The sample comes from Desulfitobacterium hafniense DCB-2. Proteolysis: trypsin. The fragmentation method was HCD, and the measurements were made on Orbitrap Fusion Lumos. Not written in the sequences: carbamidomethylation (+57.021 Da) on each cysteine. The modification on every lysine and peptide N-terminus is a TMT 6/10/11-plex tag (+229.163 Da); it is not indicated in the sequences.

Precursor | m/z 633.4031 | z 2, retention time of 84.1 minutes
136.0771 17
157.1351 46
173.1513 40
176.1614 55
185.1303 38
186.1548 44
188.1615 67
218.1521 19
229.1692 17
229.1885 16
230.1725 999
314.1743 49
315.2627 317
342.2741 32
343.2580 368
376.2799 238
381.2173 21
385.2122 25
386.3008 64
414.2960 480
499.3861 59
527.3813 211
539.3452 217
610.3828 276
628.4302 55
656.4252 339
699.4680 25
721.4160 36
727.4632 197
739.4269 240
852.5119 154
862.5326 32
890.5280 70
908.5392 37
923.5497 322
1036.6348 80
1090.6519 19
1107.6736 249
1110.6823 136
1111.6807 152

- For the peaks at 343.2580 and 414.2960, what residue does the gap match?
  Peak-to-peak difference 71.0380; matches alanine (A), residue mass 71.0371.

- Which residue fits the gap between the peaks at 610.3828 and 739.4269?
  The gap is 129.0441, which matches glutamate (E), residue mass 129.0426.

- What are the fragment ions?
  {"imm Y": 136.0771, "AI-CO internal": 157.1351, "AI internal": 185.1303, "cleaved tag": 230.1725, "AIE internal": 314.1743, "a1": 315.2627, "b1": 343.2580, "y1": 376.2799, "AIEA internal": 385.2122, "a2": 386.3008, "b2": 414.2960, "a3": 499.3861, "b3": 527.3813, "y2": 539.3452, "y3": 610.3828, "a4": 628.4302, "b4": 656.4252, "a5": 699.4680, "y4-H2O": 721.4160, "b5": 727.4632, "y4": 739.4269, "y5": 852.5119, "a6": 862.5326, "b6": 890.5280, "y6": 923.5497}

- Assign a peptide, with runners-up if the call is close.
  IAIEAYK [high]

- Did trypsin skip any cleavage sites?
  None were missed.

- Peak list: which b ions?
  b1, b2, b3, b4, b5 and b6.